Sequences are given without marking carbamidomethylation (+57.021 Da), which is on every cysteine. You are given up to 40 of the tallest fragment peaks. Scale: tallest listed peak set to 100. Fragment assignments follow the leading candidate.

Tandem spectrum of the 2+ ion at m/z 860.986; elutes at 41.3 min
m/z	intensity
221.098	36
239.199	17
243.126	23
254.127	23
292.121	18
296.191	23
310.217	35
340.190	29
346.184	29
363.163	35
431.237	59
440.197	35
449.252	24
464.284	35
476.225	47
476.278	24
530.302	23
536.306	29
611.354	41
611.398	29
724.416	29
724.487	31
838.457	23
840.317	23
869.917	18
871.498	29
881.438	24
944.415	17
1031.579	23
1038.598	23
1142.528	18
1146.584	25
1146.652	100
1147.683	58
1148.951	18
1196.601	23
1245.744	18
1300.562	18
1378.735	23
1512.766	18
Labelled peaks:
536.31	y4
1146.65	y10
1245.74	y11 +V
221.10	b2 +YG
292.12	b3 +A
363.16	b4 +A
1038.60	b11
1031.58	y9-H2O
464.28	int. PGPVL
611.35	int. PGPVLF
Leading candidate: YGAALVPGPVLFIFEK - high
Elemental formula: C86H129N17O20
Backbone bonds with an ion: 7 of 15
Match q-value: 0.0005
Source protein: DREPP plasma membrane polypeptide (COLO4_25022, A0A1R3I592)
Stretches of unproven order: Y1-G2, P7-L11, I13-K16

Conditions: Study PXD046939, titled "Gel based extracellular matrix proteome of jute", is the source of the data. The sample analysed here came from Corchorus olitorius. Conditions of this sample: strain: O-4; material: seedling. The protease here was trypsin. Instrument | TripleTOF 6600.